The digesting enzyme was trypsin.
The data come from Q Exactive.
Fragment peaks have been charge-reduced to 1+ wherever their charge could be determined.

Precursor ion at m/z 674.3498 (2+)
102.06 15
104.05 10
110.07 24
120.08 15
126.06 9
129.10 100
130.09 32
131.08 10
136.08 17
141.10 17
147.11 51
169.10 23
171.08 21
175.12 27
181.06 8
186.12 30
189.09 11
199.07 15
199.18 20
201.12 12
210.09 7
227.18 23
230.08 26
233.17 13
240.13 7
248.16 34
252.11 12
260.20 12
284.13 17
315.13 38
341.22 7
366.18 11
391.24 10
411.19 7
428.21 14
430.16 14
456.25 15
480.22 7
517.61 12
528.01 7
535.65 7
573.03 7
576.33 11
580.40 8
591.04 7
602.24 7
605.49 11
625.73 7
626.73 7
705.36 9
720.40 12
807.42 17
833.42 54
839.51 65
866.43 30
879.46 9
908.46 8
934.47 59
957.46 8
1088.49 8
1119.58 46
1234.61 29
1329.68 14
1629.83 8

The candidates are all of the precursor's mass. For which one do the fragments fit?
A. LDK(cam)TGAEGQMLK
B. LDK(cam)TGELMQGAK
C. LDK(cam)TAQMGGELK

A, peptide LDK(cam)TGAEGQMLK.

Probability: 85%
Annotated peaks: imm. E (102.06), imm. M (104.05), y1-18 (129.10), y1-17 (130.09), y1 (147.11), a2 (201.12), y2 (260.20), internal EGQ (315.13), y3 (391.24), y5 (576.33), y6 (705.36), y8 (833.42), y9 (934.47), b9 (957.46), b10 (1088.49), y10 (1119.58), y11 (1234.61)